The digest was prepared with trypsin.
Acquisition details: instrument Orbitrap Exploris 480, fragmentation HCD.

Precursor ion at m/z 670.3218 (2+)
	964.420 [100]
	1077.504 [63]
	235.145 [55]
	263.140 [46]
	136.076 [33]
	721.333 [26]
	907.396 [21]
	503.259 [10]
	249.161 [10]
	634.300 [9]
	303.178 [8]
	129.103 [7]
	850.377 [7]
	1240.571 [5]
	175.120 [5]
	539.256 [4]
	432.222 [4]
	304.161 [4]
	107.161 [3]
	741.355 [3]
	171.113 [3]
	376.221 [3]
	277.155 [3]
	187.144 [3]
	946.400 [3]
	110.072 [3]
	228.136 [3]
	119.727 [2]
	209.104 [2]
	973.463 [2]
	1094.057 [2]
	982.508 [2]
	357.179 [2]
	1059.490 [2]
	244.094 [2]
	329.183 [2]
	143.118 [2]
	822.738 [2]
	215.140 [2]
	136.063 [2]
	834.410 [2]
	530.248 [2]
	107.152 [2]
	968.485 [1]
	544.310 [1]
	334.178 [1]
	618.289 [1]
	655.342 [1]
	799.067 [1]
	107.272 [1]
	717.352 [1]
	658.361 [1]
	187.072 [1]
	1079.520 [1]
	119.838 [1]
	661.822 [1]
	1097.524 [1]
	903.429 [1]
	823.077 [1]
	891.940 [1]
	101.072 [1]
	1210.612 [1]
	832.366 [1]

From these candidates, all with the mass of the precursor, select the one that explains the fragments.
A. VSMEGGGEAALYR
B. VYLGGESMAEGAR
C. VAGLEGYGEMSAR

VYLGGESMAEGAR, labeled B. The matched b and y ions number 2 for A, 14 for B and 4 for C.

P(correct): 99%
Ions assigned:
ion	m/z
immonium Y	136.076
int LG-CO	143.118
int LG	171.113
y1+	175.120
int GE	187.072
int LGG	228.136
a2+	235.145
int GGE	244.094
int YL-CO	249.161
b2+	263.140
int YL	277.155
y3+	303.178
int YLG	334.178
int LGGE	357.179
b3+	376.221
y4+	432.222
y5+	503.259
y11-H2O++	530.248
y11++	539.256
y6+	634.300
y7+	721.333
y8-H2O+	832.366
y8+	850.377
y9+	907.396
y10-H2O+	946.400
y10+	964.420
y11-H2O+	1059.490
y11+	1077.504
y12+	1240.571